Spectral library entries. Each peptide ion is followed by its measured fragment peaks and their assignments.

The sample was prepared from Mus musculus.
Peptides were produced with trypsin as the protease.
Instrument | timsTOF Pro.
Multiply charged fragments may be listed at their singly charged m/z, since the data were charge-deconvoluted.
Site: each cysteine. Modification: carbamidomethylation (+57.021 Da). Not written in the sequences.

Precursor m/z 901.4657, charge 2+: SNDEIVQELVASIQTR
x:229.130; I:136
x:242.148; I:156
x:258.095; I:156
x:300.083; I:196; id:b3-17
x:300.220; I:148
x:324.124; I:148
x:370.115; I:174
x:383.121; I:280
x:408.133; I:131
x:425.206; I:139
x:428.129; I:443
x:445.187; I:139
x:446.146; I:675; id:b4
x:473.186; I:146
x:541.221; I:352; id:b5-18
x:543.206; I:171
x:545.230; I:138
x:556.295; I:234
x:559.238; I:201; id:b5
x:560.231; I:292
x:560.255; I:282
x:571.264; I:141
x:604.345; I:645; id:y5
x:607.216; I:149
x:633.812; I:169
x:639.221; I:161
x:641.269; I:215; id:b6-17
x:642.816; I:181
x:647.296; I:220
x:658.308; I:346; id:b6
x:675.376; I:835; id:y6
x:678.382; I:179
x:687.333; I:359
x:740.354; I:131
x:745.865; I:161
x:764.386; I:196
x:766.392; I:149
x:774.446; I:999; id:y7
x:787.339; I:176
x:795.878; I:133
x:820.457; I:133
x:840.426; I:202
x:864.421; I:157
x:869.532; I:236; id:y8-18
x:887.528; I:874; id:y8
x:889.526; I:318
x:891.932; I:166
x:893.015; I:199
x:916.398; I:209
x:943.549; I:138
x:961.501; I:187
x:1011.442; I:130
x:1012.485; I:148
x:1016.576; I:343; id:y9
x:1030.498; I:198
x:1054.531; I:208
x:1144.642; I:882; id:y10
x:1146.620; I:266
x:1188.020; I:144
x:1191.029; I:211
x:1243.700; I:480; id:y11
x:1356.786; I:164; id:y12
x:1579.792; I:139
x:2033.125; I:397
Reliability: 99%

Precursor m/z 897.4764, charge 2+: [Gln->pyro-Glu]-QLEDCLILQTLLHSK
x:258.104; I:72
x:262.100; I:69
x:279.086; I:93
x:288.148; I:77
x:329.173; I:72
x:354.163; I:343; id:b3
x:371.205; I:272; id:y3
x:411.116; I:95
x:422.178; I:170
x:425.158; I:163
x:443.169; I:134
x:445.188; I:79
x:468.203; I:87
x:469.186; I:462; id:b4
x:475.246; I:81
x:486.216; I:627
x:517.130; I:64
x:535.263; I:166
x:538.213; I:467
x:567.824; I:72
x:572.215; I:104
x:583.363; I:72; id:y10^2
x:629.223; I:394; id:b5
x:631.286; I:72
x:648.345; I:192
x:651.298; I:431
x:669.105; I:83
x:678.421; I:97
x:698.420; I:562; id:y6
x:706.417; I:164
x:742.306; I:185; id:b6
x:756.262; I:131
x:757.274; I:136
x:776.923; I:75
x:777.357; I:80
x:777.388; I:163
x:809.457; I:172; id:y7-17
x:810.448; I:68
x:813.911; I:87
x:820.432; I:70
x:820.496; I:81
x:826.477; I:506; id:y7
x:872.103; I:78
x:885.243; I:103
x:890.469; I:89
x:939.562; I:999; id:y8
x:945.241; I:89
x:983.138; I:72
x:1003.557; I:93
x:1034.654; I:67; id:y9-18
x:1036.639; I:76
x:1051.564; I:67
x:1052.639; I:384; id:y9
x:1063.989; I:84
x:1091.577; I:74
x:1098.278; I:85
x:1103.577; I:78
x:1107.553; I:77
x:1166.741; I:134
x:1179.597; I:74
x:1207.619; I:75
x:1210.443; I:75
x:1253.452; I:70
x:1325.766; I:74; id:y11
Reliability: 99%